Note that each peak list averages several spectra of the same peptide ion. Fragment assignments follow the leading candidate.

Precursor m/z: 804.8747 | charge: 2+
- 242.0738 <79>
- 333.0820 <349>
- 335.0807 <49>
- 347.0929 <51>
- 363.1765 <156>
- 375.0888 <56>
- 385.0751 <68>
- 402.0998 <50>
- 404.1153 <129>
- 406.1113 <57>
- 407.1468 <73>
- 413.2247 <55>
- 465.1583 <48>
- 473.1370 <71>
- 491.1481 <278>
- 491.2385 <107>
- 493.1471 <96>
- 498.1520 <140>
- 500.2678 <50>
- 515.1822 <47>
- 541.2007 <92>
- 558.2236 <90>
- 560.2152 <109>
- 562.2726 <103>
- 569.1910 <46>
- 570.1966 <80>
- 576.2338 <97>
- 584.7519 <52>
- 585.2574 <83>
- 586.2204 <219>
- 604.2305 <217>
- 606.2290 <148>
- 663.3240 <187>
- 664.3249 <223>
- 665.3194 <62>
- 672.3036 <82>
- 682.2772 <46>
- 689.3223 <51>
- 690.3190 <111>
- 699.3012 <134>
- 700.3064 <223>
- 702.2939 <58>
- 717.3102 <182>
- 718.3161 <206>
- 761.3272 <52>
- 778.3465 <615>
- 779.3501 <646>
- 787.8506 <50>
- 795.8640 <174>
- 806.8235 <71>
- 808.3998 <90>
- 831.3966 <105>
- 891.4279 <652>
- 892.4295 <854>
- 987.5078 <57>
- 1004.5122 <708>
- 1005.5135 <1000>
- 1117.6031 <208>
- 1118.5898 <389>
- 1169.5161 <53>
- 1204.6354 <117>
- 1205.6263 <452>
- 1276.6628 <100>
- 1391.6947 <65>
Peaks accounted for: y(3) = 363.18, y(6) = 664.32, y(7) = 779.35, y(8) = 892.43, y(9) = 1005.51, y(10) = 1118.59, y(11) = 1205.63, y(12) = 1276.66, y(13) = 1391.69, b(3) = 333.08, b(4) = 404.12, b(5) = 491.15, b(6) = 604.23, b(7) = 717.31, y(7)-H2O = 761.33, y(9)-H2O = 987.51, b(5)-H2O = 473.14, b(6)-H2O = 586.22, b(7)-H2O = 699.30, a(7) = 689.32, p-H2O++ = 795.86, y(6) isotope = 665.32
Peptide call: GC[+57.0215]DASILLDTAQ[+0.9840]SEK 99%
Theoretical neutral mass: 1607.7349 Da
Order taken from the database: G1-C2, T10-Q12, S13-K15

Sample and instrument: The biological source of the sample is Zea mays. The data were collected using CID fragmentation.